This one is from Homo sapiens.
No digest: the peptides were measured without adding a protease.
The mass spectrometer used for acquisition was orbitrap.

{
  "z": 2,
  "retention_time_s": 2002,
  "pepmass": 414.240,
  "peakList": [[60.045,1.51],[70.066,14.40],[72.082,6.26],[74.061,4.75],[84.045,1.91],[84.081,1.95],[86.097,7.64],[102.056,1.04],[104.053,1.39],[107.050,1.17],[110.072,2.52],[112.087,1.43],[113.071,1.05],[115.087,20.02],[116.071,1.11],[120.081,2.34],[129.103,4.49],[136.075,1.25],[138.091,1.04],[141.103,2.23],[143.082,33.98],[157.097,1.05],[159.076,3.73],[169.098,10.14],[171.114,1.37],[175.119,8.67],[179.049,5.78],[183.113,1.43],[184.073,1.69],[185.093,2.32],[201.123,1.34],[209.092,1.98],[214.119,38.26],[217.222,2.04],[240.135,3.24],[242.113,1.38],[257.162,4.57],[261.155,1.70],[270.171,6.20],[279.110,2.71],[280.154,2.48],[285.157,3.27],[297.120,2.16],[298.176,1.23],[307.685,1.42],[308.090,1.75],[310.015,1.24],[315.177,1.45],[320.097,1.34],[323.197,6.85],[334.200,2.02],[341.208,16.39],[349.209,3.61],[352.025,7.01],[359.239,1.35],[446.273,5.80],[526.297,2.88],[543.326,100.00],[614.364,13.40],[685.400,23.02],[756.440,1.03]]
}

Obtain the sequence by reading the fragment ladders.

Precursor neutral mass is 826.465 Da (m/z 414.240, charge state 2+).

Series: y; read from: C-terminus; start: water plus a proton (19.018):
y1 175.119: +156.101 = R
y3 359.239: +184.120 = a gap (could be A + L/I, in either order)
y4 446.273: +87.034 = S
y5 543.326: +97.053 = P
y6 614.364: +71.038 = A
y7 685.400: +71.036 = A
y8 756.440: +71.040 = A
Last y ion to whole peptide (MH+): 71.03 = A

b ions: N-terminus first, starting mass one proton (1.007):
b2 143.082: +142.075 = a mass that would fit A + A
b3 214.119: +71.037 = A
b4 285.157: +71.038 = A

Sequence with mass gaps: AAAAPS[184.120]R.

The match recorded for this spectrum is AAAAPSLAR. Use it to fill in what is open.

184.120: LA, 184.121 by calculation
Peptide mass: 826.466 Da (calculated).

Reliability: very strong
Fragment annotation:
543.33,y5
214.12,b3
143.08,b2
685.40,y7
115.09,a2
70.07,imm P
614.36,y6
169.10,AP internal
175.12,y1
86.10,imm L/I
446.27,y4
257.16,a4
285.16,b4
240.14,AAP internal
526.30,y5-NH3
185.09,PS internal
141.10,AP-CO internal
334.20,y7-H2O++
60.05,imm S
183.11,SL-H2O internal
112.09,imm R-NH3
307.69,y6++
359.24,y3
201.12,SL internal
298.18,PSL internal
157.10,PS-CO internal
756.44,y8